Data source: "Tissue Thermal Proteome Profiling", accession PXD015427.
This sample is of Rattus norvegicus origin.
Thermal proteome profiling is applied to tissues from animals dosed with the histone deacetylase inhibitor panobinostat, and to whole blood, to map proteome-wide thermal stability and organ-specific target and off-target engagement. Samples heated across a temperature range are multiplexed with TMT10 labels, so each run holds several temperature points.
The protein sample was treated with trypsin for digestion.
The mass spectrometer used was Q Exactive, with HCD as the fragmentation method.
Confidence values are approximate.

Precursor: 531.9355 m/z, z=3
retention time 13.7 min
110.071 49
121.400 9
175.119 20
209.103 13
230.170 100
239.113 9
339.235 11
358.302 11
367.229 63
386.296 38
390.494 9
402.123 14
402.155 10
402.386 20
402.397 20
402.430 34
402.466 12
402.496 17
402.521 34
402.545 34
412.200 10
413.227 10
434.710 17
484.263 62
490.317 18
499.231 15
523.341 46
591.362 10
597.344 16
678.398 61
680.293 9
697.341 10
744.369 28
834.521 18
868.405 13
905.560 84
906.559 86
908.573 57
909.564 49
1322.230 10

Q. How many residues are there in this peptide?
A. Residues: 12.

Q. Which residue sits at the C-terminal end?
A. Arginine (R).

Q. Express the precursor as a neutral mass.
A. First m/z − 1.00728, then × 3: 1592.785 Da.

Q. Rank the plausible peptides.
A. (+229.16)-HQSDGNEIAHTR 0.99

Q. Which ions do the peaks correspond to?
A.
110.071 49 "Imm-H"
121.400 9 "none"
175.119 20 "y1"
209.103 13 "none"
230.170 100 "intact tag"
239.113 9 "none"
339.235 11 "a1"
358.302 11 "none"
367.229 63 "b1"
386.296 38 "none"
390.494 9 "none"
402.123 14 "none"
402.155 10 "none"
402.386 20 "none"
402.397 20 "none"
402.430 34 "none"
402.466 12 "none"
402.496 17 "none"
402.521 34 "none"
402.545 34 "none"
412.200 10 "none"
413.227 10 "y3"
434.710 17 "b6^2"
484.263 62 "y4"
490.317 18 "none"
499.231 15 "b7^2"
523.341 46 "none"
591.362 10 "none"
597.344 16 "y5"
678.398 61 "none"
680.293 9 "none"
697.341 10 "b4"
744.369 28 "none"
834.521 18 "none"
868.405 13 "b6"
905.560 84 "none"
906.559 86 "none"
908.573 57 "none"
909.564 49 "none"
1322.230 10 "none"